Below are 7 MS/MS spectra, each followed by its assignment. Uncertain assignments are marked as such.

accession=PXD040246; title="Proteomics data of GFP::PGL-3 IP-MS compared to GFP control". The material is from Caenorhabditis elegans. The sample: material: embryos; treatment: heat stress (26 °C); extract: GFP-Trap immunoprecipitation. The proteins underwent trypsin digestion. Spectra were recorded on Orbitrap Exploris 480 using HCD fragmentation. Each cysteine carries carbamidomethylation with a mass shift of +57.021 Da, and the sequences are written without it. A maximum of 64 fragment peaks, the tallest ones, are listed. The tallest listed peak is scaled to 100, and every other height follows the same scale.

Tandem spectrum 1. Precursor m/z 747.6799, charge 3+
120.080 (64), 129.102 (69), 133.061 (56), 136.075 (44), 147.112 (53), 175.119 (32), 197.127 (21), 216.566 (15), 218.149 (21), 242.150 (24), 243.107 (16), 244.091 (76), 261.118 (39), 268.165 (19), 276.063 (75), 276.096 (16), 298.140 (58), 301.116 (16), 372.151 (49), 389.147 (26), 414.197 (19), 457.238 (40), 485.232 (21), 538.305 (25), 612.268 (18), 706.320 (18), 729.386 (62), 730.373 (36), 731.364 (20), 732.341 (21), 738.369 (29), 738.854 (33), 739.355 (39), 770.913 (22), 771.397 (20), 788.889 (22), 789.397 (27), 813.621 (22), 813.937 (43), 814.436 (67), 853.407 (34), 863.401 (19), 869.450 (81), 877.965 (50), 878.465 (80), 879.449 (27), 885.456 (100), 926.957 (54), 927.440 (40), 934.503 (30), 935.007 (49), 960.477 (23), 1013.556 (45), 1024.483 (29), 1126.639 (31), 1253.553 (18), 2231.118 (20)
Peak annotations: 147.11 y1 +K, 218.15 y2 +A, 879.45 y8, 788.89 y14^2, 853.41 y15^2 +E, 276.06 b2 +DC, 389.15 b3 +L, 129.10 y1-H2O, 120.08 F immonium, 789.40 y14^2 13C
Peptide: DCLFENQNVQNFKDAAEAK - probable, 90%
Calculated mass: 2240.0168 Da
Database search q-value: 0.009
Protein: Fatty acid synthase (fasn-1, P91871)
Measured neutral mass: 2240.018 Da

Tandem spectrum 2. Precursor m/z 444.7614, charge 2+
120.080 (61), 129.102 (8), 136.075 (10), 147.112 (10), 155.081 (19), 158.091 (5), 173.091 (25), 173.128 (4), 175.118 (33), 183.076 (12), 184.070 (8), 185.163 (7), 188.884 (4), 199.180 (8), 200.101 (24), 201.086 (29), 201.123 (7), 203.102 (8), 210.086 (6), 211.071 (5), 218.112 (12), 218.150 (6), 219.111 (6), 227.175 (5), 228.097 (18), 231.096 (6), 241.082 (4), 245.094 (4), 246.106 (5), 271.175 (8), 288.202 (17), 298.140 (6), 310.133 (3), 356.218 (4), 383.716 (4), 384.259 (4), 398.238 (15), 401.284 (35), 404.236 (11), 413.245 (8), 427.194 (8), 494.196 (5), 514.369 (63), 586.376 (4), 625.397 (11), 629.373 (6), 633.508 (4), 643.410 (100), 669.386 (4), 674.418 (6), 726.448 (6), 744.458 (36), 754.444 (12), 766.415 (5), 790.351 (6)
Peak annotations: -
Peptide: none found
Measured neutral mass: 887.508 Da

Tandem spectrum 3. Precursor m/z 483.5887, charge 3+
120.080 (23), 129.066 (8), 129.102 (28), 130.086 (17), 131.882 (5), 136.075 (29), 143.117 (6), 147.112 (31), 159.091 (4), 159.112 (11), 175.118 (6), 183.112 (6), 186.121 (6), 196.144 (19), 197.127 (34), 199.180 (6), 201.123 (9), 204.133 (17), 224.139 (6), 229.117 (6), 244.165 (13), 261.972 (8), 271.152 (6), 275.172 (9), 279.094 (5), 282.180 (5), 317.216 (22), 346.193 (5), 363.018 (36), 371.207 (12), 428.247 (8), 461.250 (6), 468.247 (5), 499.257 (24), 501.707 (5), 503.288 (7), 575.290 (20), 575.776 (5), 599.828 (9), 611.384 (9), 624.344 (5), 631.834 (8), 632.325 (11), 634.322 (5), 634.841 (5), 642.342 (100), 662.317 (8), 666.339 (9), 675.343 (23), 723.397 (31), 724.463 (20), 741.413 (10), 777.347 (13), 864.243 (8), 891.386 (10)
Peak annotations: 147.11 y1 +K, 204.13 y2 +G, 317.22 y3 +I, 159.11 y3^2, 271.15 b2 +NR, 499.26 b4 +ID, 662.32 b5 +Y, 777.35 b6 +D, 891.39 b7 +N, 129.10 y1-H2O, 130.09 y1-NH3, 186.12 y2-H2O, 428.25 y4-NH3, 634.32 a5, 136.08 Y immonium
Peptide: NRIDYDNLQIGK - secure, 99%
Calculated mass: 1447.7419 Da
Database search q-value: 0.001
Protein: Protein kinase domain-containing protein (mtk-1, Q960A2)
Measured neutral mass: 1447.744 Da

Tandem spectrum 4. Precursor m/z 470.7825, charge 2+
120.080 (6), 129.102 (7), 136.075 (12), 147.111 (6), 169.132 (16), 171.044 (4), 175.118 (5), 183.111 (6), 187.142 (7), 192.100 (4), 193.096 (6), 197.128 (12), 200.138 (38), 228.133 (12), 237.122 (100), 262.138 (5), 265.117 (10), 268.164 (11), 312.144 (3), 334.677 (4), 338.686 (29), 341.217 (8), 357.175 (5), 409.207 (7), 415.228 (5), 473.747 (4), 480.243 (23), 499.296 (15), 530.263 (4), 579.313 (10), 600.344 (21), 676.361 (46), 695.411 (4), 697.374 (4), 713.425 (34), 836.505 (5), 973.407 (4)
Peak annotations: 175.12 y1 +R, 499.30 y4 +PVQ, 600.34 y5 +T, 713.43 y6 +L, 228.13 b2 +NL, 341.22 b3 +L, 695.41 y6-H2O, 200.14 a2
Peptide: NLLTPVQR - favoured, 65%
Measured neutral mass: 939.550 Da

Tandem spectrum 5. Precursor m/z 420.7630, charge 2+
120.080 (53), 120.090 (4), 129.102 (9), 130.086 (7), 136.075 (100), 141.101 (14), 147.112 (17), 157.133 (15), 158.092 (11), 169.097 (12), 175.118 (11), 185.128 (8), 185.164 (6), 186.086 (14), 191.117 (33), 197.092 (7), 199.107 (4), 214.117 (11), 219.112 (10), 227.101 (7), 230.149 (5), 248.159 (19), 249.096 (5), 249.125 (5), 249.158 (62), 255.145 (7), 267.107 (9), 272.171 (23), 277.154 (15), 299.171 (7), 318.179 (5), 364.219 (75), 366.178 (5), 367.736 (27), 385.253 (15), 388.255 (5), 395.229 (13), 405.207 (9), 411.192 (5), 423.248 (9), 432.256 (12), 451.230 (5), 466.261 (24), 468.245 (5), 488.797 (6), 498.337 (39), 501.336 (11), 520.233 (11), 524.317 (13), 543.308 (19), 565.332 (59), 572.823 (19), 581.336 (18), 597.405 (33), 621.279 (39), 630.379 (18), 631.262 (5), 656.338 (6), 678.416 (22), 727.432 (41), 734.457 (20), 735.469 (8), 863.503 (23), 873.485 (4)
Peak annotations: -
Peptide: unknown
Measured neutral mass: 839.511 Da

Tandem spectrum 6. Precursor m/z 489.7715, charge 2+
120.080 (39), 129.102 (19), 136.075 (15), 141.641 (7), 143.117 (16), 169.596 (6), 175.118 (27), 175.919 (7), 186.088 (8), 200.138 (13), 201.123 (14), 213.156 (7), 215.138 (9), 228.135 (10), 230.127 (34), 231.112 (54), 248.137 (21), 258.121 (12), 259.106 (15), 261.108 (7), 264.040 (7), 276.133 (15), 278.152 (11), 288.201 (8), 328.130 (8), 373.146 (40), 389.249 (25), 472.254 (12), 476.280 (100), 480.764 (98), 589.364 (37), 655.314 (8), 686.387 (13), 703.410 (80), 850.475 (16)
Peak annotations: 175.12 y1 +R, 288.20 y2 +L, 389.25 y3 +T, 476.28 y4 +S, 589.36 y5 +L, 703.41 y6 +N, 850.48 y7 +F, 276.13 b2 +QF, 258.12 b2-H2O, 259.11 b2-NH3, 373.15 b3-NH3, 248.14 a2, 480.76 prec-H2O^2, 200.14 int. NL-CO, 201.12 int. LS, 215.14 int. TL, 228.14 int. NL, 120.08 F immonium
Peptide: QFNLSTLR - secure, 99%
Calculated mass: 977.5294 Da
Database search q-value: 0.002
Protein: Uncharacterized protein F44E2.4 (F44E2.4, P34434)
Measured neutral mass: 977.528 Da

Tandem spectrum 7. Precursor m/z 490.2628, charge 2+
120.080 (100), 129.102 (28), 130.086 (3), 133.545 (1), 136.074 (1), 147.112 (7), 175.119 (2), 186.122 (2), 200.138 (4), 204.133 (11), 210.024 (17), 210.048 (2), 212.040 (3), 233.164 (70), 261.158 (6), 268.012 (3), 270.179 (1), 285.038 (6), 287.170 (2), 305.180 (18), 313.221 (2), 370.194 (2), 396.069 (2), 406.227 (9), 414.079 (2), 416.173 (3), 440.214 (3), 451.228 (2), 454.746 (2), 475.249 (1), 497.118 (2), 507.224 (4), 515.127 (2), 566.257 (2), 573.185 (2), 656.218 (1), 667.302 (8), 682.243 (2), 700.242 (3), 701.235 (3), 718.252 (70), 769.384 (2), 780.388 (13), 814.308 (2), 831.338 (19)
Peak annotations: 175.12 y1 +R, 451.23 y3 +FE, 566.26 y4 +D, 667.30 y5 +T, 780.39 y6 +L, 454.75 y7^2 +K, 200.14 b2 +AK, 313.22 b3 +L, 120.08 F immonium
Peptide: AKLTDFER - probable, 90%
Calculated mass: 978.5134 Da
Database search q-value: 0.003
Protein: Large ribosomal subunit protein eL14 (rpl-14, Q9XVE9)
Measured neutral mass: 978.511 Da